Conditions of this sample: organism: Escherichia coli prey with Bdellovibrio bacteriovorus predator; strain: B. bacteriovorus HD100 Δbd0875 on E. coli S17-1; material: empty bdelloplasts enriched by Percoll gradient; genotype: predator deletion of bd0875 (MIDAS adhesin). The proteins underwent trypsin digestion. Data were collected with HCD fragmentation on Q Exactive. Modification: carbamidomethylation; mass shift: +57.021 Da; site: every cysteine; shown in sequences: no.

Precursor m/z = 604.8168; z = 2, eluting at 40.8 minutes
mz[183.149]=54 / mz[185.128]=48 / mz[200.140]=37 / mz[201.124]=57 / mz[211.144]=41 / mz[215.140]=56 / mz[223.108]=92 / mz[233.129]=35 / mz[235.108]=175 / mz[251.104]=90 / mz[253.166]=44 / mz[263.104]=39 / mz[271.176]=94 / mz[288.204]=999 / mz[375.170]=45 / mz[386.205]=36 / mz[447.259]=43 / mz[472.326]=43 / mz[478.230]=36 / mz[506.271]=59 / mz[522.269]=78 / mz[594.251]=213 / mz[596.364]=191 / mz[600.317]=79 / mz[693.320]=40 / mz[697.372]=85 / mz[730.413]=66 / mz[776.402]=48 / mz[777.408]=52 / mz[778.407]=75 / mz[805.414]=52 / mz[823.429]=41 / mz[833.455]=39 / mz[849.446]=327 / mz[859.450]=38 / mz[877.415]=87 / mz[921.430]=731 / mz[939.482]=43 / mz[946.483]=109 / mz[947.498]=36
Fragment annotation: none made
Ranked matches: not identified
Measured neutral mass: 1207.619 Da